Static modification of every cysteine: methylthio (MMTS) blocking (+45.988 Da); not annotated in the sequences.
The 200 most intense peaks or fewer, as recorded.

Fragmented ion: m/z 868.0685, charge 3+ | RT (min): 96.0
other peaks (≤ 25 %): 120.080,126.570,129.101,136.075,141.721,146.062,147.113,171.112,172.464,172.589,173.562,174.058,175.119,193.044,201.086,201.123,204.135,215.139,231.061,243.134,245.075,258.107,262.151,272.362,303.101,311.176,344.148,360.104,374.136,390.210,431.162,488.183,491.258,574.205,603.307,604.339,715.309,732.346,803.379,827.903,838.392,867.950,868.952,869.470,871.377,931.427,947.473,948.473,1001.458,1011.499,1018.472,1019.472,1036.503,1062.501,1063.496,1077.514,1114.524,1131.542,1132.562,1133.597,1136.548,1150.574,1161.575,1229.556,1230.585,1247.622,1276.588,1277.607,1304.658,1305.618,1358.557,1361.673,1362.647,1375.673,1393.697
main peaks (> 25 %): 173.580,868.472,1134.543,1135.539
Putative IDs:
1. ELVDEEADEAQELLSQAENWQR 0.90
Monoisotopic mass: 2601.1831 Da; Share of listed intensity explained: 16%; Backbone bonds with an ion: 10 of 21; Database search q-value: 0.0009; Organism: Mus musculus; Order taken from the database: E1-L2, V3-E6, A7-E12, N19-Q21
Fragment matches:
- y1, 175.119
- y4, 603.307
- y5, 732.346
- y6, 803.379
- y7, 931.427
- y8, 1018.472
- y9, 1131.542
- b2, 243.134
- b6, 715.309
- b12, 1358.557
- y8-17, 1001.458
- y9-17, 1114.524
- a2, 215.139
- y8+i, 1019.472

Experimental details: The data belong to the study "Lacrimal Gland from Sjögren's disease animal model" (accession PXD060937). Source species: Mus musculus. Experimental condition: material: lacrimal gland; strain: BALB/c; health: healthy control; time: 38 weeks of age; extract: urea lysate, S-Trap tryptic digest. Digestion was done with trypsin. The peptide ions were fragmented by HCD; the mass spectrometer was Orbitrap Fusion ETD.